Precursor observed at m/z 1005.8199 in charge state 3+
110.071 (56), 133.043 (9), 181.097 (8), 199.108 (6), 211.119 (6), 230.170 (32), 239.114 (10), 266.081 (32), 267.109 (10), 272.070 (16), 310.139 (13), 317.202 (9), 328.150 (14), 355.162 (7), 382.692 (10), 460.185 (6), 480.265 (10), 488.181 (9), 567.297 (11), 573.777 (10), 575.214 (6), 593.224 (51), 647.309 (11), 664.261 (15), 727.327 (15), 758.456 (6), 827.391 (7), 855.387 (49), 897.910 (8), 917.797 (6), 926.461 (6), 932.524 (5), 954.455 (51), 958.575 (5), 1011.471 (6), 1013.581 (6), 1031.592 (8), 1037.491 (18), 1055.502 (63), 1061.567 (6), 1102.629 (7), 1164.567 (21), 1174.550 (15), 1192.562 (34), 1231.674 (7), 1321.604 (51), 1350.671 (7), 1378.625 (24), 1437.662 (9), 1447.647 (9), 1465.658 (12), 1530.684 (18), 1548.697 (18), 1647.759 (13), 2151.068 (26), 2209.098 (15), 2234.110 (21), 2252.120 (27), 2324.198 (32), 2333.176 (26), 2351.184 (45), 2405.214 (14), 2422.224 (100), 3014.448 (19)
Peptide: [+229.1629]-SYSC[+57.0215]QVTHEGSTVEK[+229.1629]TVAPTEC[+57.0215]S
Certainty: near certain, 99%
Formula: C120[13C]8H205N31[15N]2O46S2
Monoisotopic mass: 3014.4367 Da
Intensity explained: 63%
Bonds covered: 16 of 22
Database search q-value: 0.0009
Observed mass: 3014.438 Da
Order not fixed by the main ion series: T12-V13, K15-V17, P19-E21, C22-S23
Marked peaks: 1055.502 b7, 110.071 H immonium, 1321.604 b9, 954.455 b6, 593.224 y5, 855.387 b5, 1192.562 b8, 230.170 whole tag, 266.081 y2, 1378.625 b10, 1164.567 a8, 1548.697 b12-H2O, 1037.491 b7-H2O, 664.261 y6, 727.327 b4, 1174.550 b8-H2O, 328.150 PTE internal, 2405.214 b18-H2O, 310.139 PTE-H2O internal, 1647.759 b13-H2O, 1465.658 b11, 567.297 b3, 480.265 b2, 267.109 HE internal, 239.114 TH internal, 1437.662 a11, 1447.647 b11-H2O, 317.202 b1, 488.181 PTEC[+57.0215] internal, 133.043 C(cam) immonium, 897.910 b14++, 181.097 PT-H2O internal, 827.391 a5, 1350.671 y10, 926.461 a6, 199.108 PT internal, 211.119 TH-CO internal, 575.214 y5-H2O

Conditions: Material from Homo sapiens was analysed. Experimental condition: material: esophageal biopsy; multiplexed: Barrett's esophagus, paired adjacent normal and non-Barrett's control biopsies. The peptides come from proteins digested with trypsin. The mass spectrometer used for acquisition was Q Exactive HF-X. Multiply charged fragments may be listed at their singly charged m/z, since the data were charge-deconvoluted.